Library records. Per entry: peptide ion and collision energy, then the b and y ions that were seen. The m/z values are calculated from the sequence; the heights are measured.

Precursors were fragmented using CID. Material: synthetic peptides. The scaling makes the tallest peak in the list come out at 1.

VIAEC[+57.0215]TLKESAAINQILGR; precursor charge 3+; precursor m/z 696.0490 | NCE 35
232.140 <0.180> y2
345.224 <0.130> y3
350.709 <0.020> y6 2+
407.251 <0.030> y7 2+
442.769 <0.020> y8 2+
458.309 <0.140> y4
522.773 <0.010> b9 2+
566.289 <0.040> b10 2+
573.270 <0.020> b5
586.367 <0.110> y5
601.808 <0.110> b11 2+
637.326 <0.470> b12 2+
650.373 <0.030> y12 2+
674.318 <0.040> b6
700.410 <0.020> y6
750.890 <0.060> b14 2+
787.402 <0.040> b7
813.494 <0.150> y7
814.919 <0.180> b15 2+
837.454 <0.030> y15 2+
871.461 <0.440> b16 2+
884.531 <0.120> y8
901.975 <0.020> y16 2+
915.497 <0.020> b8
928.003 <1.000> b17 2+
937.494 <0.110> y17 2+
955.568 <0.020> y9
956.514 <0.060> b18 2+
1044.539 <0.010> b9
1131.571 <0.020> b10
1202.609 <0.040> b11
1273.646 <0.050> b12
1386.730 <0.050> b13

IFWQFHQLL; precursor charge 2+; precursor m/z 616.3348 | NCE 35
245.186 <0.022> y2
261.160 <0.187> b2
373.245 <0.033> y3
447.239 <0.077> b3
486.259 <0.352> y7 2+
494.245 <0.242> b7 2+
510.303 <0.143> y4
550.787 <1.000> b8 2+
559.793 <0.110> y8 2+
575.298 <0.077> b4
657.372 <0.220> y5
722.366 <0.066> b5
785.430 <0.187> y6
859.425 <0.055> b6
971.510 <0.659> y7
987.484 <0.121> b7
1100.568 <0.110> b8
1118.578 <0.044> y8

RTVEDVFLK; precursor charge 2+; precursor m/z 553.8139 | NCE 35
243.637 <0.030> b4 2+
260.197 <0.180> y2
350.685 <0.020> b6 2+
357.224 <0.020> b3
407.265 <0.130> y3
424.219 <0.050> b7 2+
425.239 <0.010> y7 2+
475.763 <0.020> y8 2+
480.761 <0.020> b8 2+
486.267 <0.100> b4
506.334 <0.760> y4
601.294 <1.000> b5
621.361 <0.080> y5
700.362 <0.400> b6
750.403 <0.030> y6
847.431 <0.730> b7
849.472 <0.030> y7
950.519 <0.050> y8
960.515 <0.530> b8

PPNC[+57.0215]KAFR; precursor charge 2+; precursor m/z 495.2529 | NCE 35
175.119 <0.050> y1
195.113 <0.010> b2
309.156 <0.020> b3
322.187 <0.040> y2
341.179 <0.020> y5 2+
393.224 <0.070> y3
398.200 <0.150> y6 2+
446.727 <1.000> y7 2+
469.186 <0.060> b4
521.319 <0.060> y4
597.281 <0.040> b5
668.318 <0.020> b6
681.350 <0.060> y5
795.393 <0.080> y6
815.387 <0.050> b7
892.446 <0.150> y7

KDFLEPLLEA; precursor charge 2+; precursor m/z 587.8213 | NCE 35
219.098 <0.040> y2
332.182 <0.020> y3
478.776 <0.070> b8 2+
504.282 <0.120> b4
542.318 <0.360> y5
543.297 <1.000> b9 2+
633.324 <0.420> b5
671.361 <0.050> y6
843.461 <0.100> b7
956.545 <0.330> b8
1085.588 <0.020> b9

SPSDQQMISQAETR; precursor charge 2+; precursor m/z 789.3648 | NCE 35
276.167 <0.100> y2
387.151 <0.080> b4
405.209 <0.080> y3
476.246 <0.210> y4
515.210 <0.060> b5
532.264 <0.030> y9 2+
604.305 <0.110> y5
643.268 <0.110> b6
691.337 <1.000> y6
697.322 <0.060> y12 2+
745.849 <0.100> y13 2+
774.309 <0.140> b7
804.421 <0.410> y7
887.393 <0.270> b8
935.461 <0.420> y8
974.425 <0.080> b9
1063.520 <0.300> y9
1102.483 <0.070> b10
1173.521 <0.070> b11
1191.579 <0.150> y10
1302.563 <0.110> b12
1306.606 <0.080> y11
1393.638 <0.080> y12
1403.611 <0.030> b13

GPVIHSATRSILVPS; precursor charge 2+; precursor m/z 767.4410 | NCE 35
504.293 <0.020> b5
560.317 <0.030> b11 2+
584.328 <0.010> y11 2+
591.325 <0.080> b6
616.859 <0.240> b12 2+
662.362 <0.090> b7
666.393 <1.000> b13 2+
714.920 <0.200> b14 2+
738.930 <0.110> y14 2+
943.557 <0.010> y9
1030.589 <0.030> y10
1119.627 <0.020> b11
1167.648 <0.030> y11
1232.711 <0.030> b12
1331.779 <0.130> b13

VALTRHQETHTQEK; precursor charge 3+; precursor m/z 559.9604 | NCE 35
171.113 <0.030> b2
276.155 <0.010> y2
321.664 <0.010> y5 2+
372.188 <0.020> y6 2+
404.214 <0.050> y3
468.257 <0.120> b8 2+
500.738 <0.050> y8 2+
505.262 <0.070> y4
518.780 <0.030> b9 2+
541.346 <0.050> b5
569.268 <0.020> y9 2+
587.310 <0.040> b10 2+
637.834 <0.010> b11 2+
642.321 <0.050> y5
647.318 <0.060> y10 2+
678.405 <0.090> b6
697.842 <0.230> y11 2+
701.863 <0.060> b12 2+
743.368 <0.080> y6
754.384 <1.000> y12 2+
766.384 <0.250> b13 2+
789.903 <0.460> y13 2+
872.411 <0.050> y7
935.506 <0.030> b8
1000.469 <0.010> y8

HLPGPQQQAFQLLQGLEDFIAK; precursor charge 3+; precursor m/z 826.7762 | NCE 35
251.150 <0.020> b2
331.234 <0.040> y3
478.302 <0.050> y4
479.249 <0.050> b9 2+
502.277 <0.010> b5
510.772 <0.040> y9 2+
552.783 <0.040> b10 2+
567.314 <0.030> y10 2+
593.329 <0.130> y5
616.812 <0.140> b11 2+
623.856 <0.020> y11 2+
630.336 <0.020> b6
673.354 <0.560> b12 2+
687.885 <0.020> y12 2+
722.372 <0.250> y6
729.896 <0.950> b13 2+
758.394 <0.030> b7
761.419 <0.050> y13 2+
793.926 <1.000> b14 2+
796.938 <0.020> y14 2+
835.456 <0.080> y7
878.978 <0.360> b16 2+
886.453 <0.030> b8
892.477 <0.670> y8
924.996 <0.050> y16 2+
943.500 <0.230> b17 2+
957.490 <0.050> b9
989.026 <0.020> y17 2+
1001.013 <0.150> b18 2+
1020.536 <0.320> y9
1037.552 <0.020> y18 2+
1066.063 <0.050> y19 2+
1074.547 <0.250> b19 2+
1104.558 <0.050> b10
1114.589 <0.090> y20 2+
1131.089 <0.570> b20 2+
1133.620 <0.160> y10
1166.608 <0.300> b21 2+
1232.617 <0.040> b11
1246.704 <0.040> y11
1345.701 <0.030> b12
1374.763 <0.010> y12
1458.785 <0.030> b13

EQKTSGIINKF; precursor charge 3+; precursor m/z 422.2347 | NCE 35
166.086 <0.070> y1
261.158 <0.580> y4 2+
294.181 <0.030> y2
317.700 <0.110> y5 2+
346.211 <0.040> y6 2+
372.698 <0.040> b7 2+
386.203 <0.020> b3
389.727 <0.020> y7 2+
408.224 <0.380> y3
487.251 <0.020> b4
504.298 <0.090> y9 2+
521.308 <1.000> y4
550.309 <0.090> b10 2+
634.392 <0.020> y5
691.414 <0.020> y6

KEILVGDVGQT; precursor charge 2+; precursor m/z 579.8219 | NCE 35
248.124 <0.053> y2
258.145 <0.193> b2
305.146 <0.105> y3
320.705 <0.035> b6 2+
371.229 <0.316> b3
404.214 <0.193> y4
427.753 <0.035> b8 2+
456.263 <0.053> b9 2+
484.313 <0.491> b4
519.241 <0.088> y5
520.293 <1.000> b10 2+
583.381 <0.175> b5
640.403 <0.105> b6
675.331 <0.368> y7
755.430 <0.281> b7
788.415 <0.246> y8
854.498 <0.456> b8
901.499 <0.035> y9
911.520 <0.140> b9
1039.578 <0.158> b10